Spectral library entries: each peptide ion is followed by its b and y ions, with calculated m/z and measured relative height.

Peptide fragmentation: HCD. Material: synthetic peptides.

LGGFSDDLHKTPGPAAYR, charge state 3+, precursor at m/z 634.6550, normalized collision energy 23
171.113;16% (b(2))
228.134;7% (b(3))
289.158;2% (y(5)²⁺)
366.195;24% (y(7)²⁺)
375.203;4% (b(4))
416.719;4% (y(8)²⁺)
480.767;7% (y(9)²⁺)
535.767;7% (b(10)²⁺)
549.296;9% (y(10)²⁺)
577.309;9% (y(5))
586.291;51% (b(11)²⁺)
605.838;7% (y(11)²⁺)
634.331;100% (y(6))
663.352;11% (y(12)²⁺)
692.289;2% (b(7))
720.865;11% (y(13)²⁺)
731.383;44% (y(7))
764.381;47% (y(14)²⁺)
832.431;9% (y(8))
837.915;13% (y(15)²⁺)
866.426;44% (y(16)²⁺)
894.937;78% (y(17)²⁺)
942.432;4% (b(9))
1171.574;4% (b(11))

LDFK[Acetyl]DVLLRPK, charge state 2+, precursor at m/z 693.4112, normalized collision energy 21
147.113;6% (y(1))
229.118;2% (b(2))
244.166;24% (y(2))
400.267;15% (y(3))
505.821;6% (y(8)²⁺)
513.351;12% (y(4))
546.292;7% (b(4))
571.832;10% (b(9)²⁺)
579.356;100% (y(9)²⁺)
626.435;14% (y(5))
636.869;11% (y(10)²⁺)
661.319;10% (b(5))
725.503;14% (y(6))
760.388;7% (b(6))
840.530;18% (y(7))
873.472;9% (b(7))
986.556;2% (b(8))
1010.636;5% (y(8))
1142.657;28% (b(9))
1157.704;2% (y(9))

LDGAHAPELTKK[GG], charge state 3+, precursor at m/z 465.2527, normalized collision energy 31
131.081;1% (y(1)²⁺)
229.118;22% (b(2))
247.622;5% (b(5)²⁺)
261.156;27% (y(1))
283.140;4% (b(6)²⁺)
286.140;5% (b(3))
389.251;20% (y(2))
396.188;2% (b(8)²⁺)
415.243;17% (y(6)²⁺)
490.298;22% (y(3))
494.236;9% (b(5))
519.291;21% (y(8)²⁺)
554.809;31% (y(9)²⁺)
565.273;16% (b(6))
583.320;34% (y(10)²⁺)
603.382;11% (y(4))
640.833;100% (y(11)²⁺)
732.425;7% (y(5))
791.368;16% (b(8))
829.478;81% (y(6))
900.515;25% (y(7))
904.452;3% (b(9))
1005.500;2% (b(10))
1037.574;2% (y(8))

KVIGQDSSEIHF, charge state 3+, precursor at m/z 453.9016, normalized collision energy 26
166.086;100% (y(1))
228.171;8% (b(2))
263.671;8% (b(5)²⁺)
303.145;38% (y(2))
316.656;11% (y(5)²⁺)
321.184;10% (b(6)²⁺)
341.255;42% (b(3))
360.172;14% (y(6)²⁺)
364.701;12% (b(7)²⁺)
398.276;13% (b(4))
416.229;26% (y(3))
526.335;15% (b(5))
545.272;31% (y(4))
566.767;2% (y(10)²⁺)
597.809;64% (b(11)²⁺)
632.304;71% (y(5))
641.362;39% (b(6))
719.336;25% (y(6))
728.394;7% (b(7))
815.426;2% (b(8))
834.363;23% (y(7))

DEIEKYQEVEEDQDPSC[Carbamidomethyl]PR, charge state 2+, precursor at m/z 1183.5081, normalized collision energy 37
175.119;2% (y(1))
245.077;28% (b(2))
272.172;7% (y(2))
358.161;10% (b(3))
487.203;4% (b(4))
616.287;100% (y(5))
778.362;8% (b(6))
859.373;12% (y(7))
906.420;1% (b(7))
974.400;2% (y(8))
1103.442;6% (y(9))
1232.485;7% (y(10))
1331.553;6% (y(11))
1460.596;5% (y(12))
1588.654;5% (y(13))
1751.718;6% (y(14))

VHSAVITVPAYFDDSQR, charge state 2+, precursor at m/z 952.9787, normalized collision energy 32
175.119;11% (y(1))
237.135;51% (b(2))
324.167;16% (b(3))
390.210;22% (y(3))
395.204;27% (b(4))
494.272;29% (b(5))
505.237;15% (y(4))
607.356;11% (b(6))
708.404;7% (b(7))
767.332;2% (y(6))
807.472;7% (b(8))
930.395;3% (y(7))
1001.432;3% (y(8))
1098.485;100% (y(9))
1197.553;19% (y(10))
1298.601;46% (y(11))
1411.685;48% (y(12))
1510.754;17% (y(13))
1581.791;11% (y(14))
1668.823;34% (y(15))